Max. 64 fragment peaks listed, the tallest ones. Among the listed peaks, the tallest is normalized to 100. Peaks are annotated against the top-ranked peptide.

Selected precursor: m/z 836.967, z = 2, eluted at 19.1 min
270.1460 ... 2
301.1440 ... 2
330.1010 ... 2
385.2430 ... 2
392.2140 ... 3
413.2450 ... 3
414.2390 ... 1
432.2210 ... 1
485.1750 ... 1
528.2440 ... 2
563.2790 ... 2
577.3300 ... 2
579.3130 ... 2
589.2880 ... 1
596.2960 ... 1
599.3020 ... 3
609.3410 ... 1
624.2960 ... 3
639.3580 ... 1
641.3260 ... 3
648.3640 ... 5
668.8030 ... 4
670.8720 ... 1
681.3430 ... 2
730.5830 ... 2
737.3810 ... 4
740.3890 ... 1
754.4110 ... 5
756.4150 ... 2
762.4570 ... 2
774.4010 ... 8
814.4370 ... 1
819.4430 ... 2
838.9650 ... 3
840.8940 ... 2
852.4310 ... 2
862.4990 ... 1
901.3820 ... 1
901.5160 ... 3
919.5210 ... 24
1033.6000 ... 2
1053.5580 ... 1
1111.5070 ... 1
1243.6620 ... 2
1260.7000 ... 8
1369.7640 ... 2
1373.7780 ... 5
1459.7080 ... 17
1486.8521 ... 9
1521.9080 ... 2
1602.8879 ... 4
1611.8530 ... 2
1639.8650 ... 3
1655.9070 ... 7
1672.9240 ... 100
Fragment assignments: 385.2430 a4, 392.2140 y4, 413.2450 b4, 577.3300 y5, 624.2960 b6-NH3, 641.3260 b6, 648.3640 y6, 737.3810 b7-NH3, 754.4110 b7, 862.4990 y8, 901.5160 y9-H2O, 919.5210 y9, 1243.6620 y12-NH3, 1260.7000 y12, 1373.7780 y13, 1486.8521 y14, 1672.9240 parent
Candidate: ADLINNLGTIAK[Carbamidomethyl]SGTK
Confidence: fairly confident, 90%
Monoisotopic mass: 1671.9155 Da; Matched intensity: 65%; Bonds covered: 9 of 15; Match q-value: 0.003; Stretches of unproven order: A1-D2, T9-I10, S13-K16

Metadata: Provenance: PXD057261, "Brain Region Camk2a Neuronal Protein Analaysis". The sample analysed here came from Mus musculus. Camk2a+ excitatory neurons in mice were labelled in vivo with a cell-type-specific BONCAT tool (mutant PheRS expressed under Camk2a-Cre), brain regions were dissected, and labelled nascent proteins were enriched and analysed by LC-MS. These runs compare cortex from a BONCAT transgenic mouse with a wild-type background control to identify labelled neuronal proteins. Sample conditions: extract: BONCAT-labelled protein enrichment (DBCO beads). The peptides come from proteins digested with trypsin. Instrument = timsTOF Pro.